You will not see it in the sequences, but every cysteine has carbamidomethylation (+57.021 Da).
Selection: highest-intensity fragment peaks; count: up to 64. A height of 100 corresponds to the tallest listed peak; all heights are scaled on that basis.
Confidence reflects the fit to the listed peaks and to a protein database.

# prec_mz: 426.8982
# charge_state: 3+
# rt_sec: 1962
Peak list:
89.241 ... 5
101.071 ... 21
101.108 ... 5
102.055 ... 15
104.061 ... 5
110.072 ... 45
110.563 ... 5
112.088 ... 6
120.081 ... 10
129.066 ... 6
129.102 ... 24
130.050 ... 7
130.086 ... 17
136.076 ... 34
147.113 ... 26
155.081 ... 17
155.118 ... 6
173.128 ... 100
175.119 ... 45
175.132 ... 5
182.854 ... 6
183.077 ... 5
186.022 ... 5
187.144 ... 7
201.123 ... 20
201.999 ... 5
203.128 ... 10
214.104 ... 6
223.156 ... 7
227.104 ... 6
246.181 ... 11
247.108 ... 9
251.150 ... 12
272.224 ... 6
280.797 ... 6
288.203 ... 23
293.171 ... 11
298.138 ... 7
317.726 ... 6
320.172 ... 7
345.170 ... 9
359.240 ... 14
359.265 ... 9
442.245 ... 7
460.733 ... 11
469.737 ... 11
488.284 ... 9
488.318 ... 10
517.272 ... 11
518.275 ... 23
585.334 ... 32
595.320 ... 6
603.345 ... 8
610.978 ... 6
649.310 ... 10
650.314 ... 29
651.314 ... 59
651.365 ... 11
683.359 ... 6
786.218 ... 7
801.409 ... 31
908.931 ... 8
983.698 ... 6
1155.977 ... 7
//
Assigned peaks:
m/z 175.119: y1 +R
m/z 288.203: y2 +L
m/z 359.240: y3 +A
m/z 488.284: y4 +E
m/z 585.334: y5 +P
m/z 293.171: y5^2
m/z 801.409: y7 +SE
m/z 469.737: y8^2 +H
m/z 129.066: b2 +AG
m/z 517.272: y9-H2O^2
m/z 595.320: y11-H2O^2
m/z 101.071: a2
m/z 298.138: internal PEA
m/z 102.055: imm E
m/z 110.072: imm H
m/z 112.088: imm R-NH3
Rank 1: AGVLHSEPEALR (prob. 0.99)
Mods: none
Monoisotopic mass: 1277.6728 Da
Precursor error: -0.0 ppm
Share of listed intensity explained: 32%
Organism: Sparus aurata
Precursor neutral mass: 1277.673 Da
Stretches of unproven order: A1-G2, V3-L4, S6-E7

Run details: The sample was taken from Sparus aurata. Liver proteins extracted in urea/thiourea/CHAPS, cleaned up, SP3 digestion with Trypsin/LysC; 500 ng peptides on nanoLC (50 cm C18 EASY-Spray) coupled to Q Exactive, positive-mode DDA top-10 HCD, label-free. The sample: material: liver; trial: net handling; time: 45 days. Digestion: trypsin. The instrument used was Q Exactive.